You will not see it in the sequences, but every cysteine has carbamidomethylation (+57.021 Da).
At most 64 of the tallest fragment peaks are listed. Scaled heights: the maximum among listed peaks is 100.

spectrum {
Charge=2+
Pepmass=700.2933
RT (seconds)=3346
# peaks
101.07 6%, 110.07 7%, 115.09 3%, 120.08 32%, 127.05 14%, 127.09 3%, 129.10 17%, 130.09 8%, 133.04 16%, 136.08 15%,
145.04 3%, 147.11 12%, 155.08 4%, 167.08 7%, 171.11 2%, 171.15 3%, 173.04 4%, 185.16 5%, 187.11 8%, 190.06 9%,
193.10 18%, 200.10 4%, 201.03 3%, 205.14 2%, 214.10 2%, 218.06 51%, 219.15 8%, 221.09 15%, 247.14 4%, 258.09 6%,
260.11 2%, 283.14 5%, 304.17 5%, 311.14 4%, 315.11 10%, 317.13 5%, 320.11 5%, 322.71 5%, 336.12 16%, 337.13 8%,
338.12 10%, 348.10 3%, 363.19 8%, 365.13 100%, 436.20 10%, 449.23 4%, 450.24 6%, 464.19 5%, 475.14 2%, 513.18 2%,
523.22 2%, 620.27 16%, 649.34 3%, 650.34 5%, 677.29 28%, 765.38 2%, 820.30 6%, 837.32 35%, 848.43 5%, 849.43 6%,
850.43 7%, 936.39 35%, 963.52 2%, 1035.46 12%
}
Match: CGFVVCGPCSEK (99%)
Chemical formula: C57H90N16O19S3; Theoretical neutral mass: 1398.5730 Da; Precursor mass error: -0.7 ppm; Explained intensity: 68%; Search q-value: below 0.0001; Organism: Mus musculus; Measured neutral mass: 1398.572 Da; Order not shown by the fragments: C1-G2, S10-E11
Peak identities: b3 at 365.13, b2 at 218.06, y7 at 837.32, y8 at 936.39, immonium F at 120.08, y6 at 677.29, y1-H2O at 129.10, y5 at 620.27, a1 at 133.04, y1 at 147.11, y9 at 1035.46, CGP internal at 315.11, a4 at 436.20, a2 at 190.06, FV-CO internal at 219.15, a3 at 337.13, y1-NH3 at 130.09, y3 at 363.19, y7-NH3 at 820.30, PC internal at 258.09, b4 at 464.19, GFV internal at 304.17, VCG internal at 317.13, GP internal at 155.08, FV internal at 247.14, GP-CO internal at 127.09, VC internal at 260.11, y4 at 523.22, CGPC internal at 475.14

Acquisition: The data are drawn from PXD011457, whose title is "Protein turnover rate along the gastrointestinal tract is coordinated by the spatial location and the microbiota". Organism of origin: Mus musculus. Sample details: fraction: SAX fraction pH 11. enzyme=trypsin. How were the ions fragmented? By HCD.